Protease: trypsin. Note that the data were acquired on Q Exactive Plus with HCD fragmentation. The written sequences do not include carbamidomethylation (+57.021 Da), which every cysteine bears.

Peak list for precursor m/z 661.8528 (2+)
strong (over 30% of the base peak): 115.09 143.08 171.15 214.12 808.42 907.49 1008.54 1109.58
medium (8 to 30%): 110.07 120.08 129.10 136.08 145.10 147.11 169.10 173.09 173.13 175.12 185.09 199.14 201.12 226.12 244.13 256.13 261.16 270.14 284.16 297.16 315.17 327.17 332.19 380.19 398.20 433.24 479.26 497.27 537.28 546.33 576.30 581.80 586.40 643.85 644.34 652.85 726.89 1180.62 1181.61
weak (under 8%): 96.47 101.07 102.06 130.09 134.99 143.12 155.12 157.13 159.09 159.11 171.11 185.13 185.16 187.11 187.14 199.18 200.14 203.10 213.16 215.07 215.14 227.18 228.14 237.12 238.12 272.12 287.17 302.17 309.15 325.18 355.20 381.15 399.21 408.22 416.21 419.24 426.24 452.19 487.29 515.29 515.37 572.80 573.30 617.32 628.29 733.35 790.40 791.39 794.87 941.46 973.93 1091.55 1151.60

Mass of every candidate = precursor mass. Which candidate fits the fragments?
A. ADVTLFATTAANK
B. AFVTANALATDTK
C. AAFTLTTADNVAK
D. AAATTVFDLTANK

(D)
The b and y ions that match come to 3 for A, 1 for B, 4 for C and 15 for D.

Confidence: 0.99
Ion assignments: 147.11 = y1 | 261.16 = y2 | 332.19 = y3 | 433.24 = y4 | 546.33 = y5 | 808.42 = y7 | 907.49 = y8 | 1008.54 = y9 | 1109.58 = y10 | 1180.62 = y11 | 143.08 = b2 | 214.12 = b3 | 315.17 = b4 | 416.21 = b5 | 515.29 = b6 | 129.10 = y1-18 | 130.09 = y1-17 | 244.13 = y2-17 | 581.80 = y11-18^2 | 617.32 = y12-18^2 | 297.16 = b4-18 | 398.20 = b5-18 | 497.27 = b6-18 | 644.34 = b7-18 | 115.09 = a2 | 287.17 = a4 | 487.29 = a6 | 652.85 = precursor-18^2 | 145.10 = int AT-28 | 173.09 = int AT | 173.13 = int TV-28 | 185.09 = int TT-18 | 187.14 = int LT-28 | 201.12 = int TV | 203.10 = int TT | 215.14 = int LT | 284.16 = int TTV-18 | 302.17 = int TTV | 120.08 = imm F